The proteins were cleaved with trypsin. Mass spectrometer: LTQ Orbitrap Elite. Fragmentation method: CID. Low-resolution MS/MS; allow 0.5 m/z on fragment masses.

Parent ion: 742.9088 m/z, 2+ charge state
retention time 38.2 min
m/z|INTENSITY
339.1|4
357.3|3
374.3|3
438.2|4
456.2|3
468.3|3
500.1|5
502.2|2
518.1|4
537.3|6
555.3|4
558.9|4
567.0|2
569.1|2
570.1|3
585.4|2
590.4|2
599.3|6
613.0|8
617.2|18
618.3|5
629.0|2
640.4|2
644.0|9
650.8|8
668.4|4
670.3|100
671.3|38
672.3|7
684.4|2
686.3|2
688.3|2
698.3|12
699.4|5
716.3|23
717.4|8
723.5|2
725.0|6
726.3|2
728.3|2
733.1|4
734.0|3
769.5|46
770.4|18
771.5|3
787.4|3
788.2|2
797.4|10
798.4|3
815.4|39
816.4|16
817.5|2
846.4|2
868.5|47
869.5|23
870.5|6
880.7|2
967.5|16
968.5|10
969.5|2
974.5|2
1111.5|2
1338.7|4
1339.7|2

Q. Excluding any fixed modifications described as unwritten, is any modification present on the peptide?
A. Modified: yes (acetylation on K4 and acetylation on K12).

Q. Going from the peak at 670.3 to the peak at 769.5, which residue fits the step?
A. Spacing 99.2 -> valine (V), residue mass 99.1.

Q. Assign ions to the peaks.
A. 374.3 -> y3; 502.2 -> y4; 670.3 -> y6; 769.5 -> y7; 868.5 -> y8; 967.5 -> y9; 518.1 -> b4; 617.2 -> b5; 716.3 -> b6; 815.4 -> b7; 1111.5 -> b10; 1338.7 -> b12; 357.3 -> y3-NH3; 555.3 -> y5-H2O; 500.1 -> b4-H2O; 599.3 -> b5-H2O; 698.3 -> b6-H2O; 797.4 -> b7-H2O; 688.3 -> a6; 787.4 -> a7; 618.3 -> b5 M+1; 671.3 -> y6 M+1; 717.4 -> b6 M+1; 770.4 -> y7 M+1; 816.4 -> b7 M+1; 869.5 -> y8 M+1; 968.5 -> y9 M+1; 1339.7 -> b12 M+1

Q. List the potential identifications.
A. MESK(ac)VVVPAQGK(ac)K
Estimated probability: 0.90
Other contenders: MESK(ac)VVVPAQGKK(ac) (0.05)
Positional isomers that this scan does not fully resolve.

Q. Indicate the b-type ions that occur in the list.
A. b4, b5, b6, b7, b10 and b12.

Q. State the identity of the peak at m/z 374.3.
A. The ion y3 gives the peak at m/z 374.3; it corresponds to the last 3 residues (GKK), charge 1+.

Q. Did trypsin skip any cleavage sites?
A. Count: 0.

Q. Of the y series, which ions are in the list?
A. y3, y4, y6, y7, y8 and y9.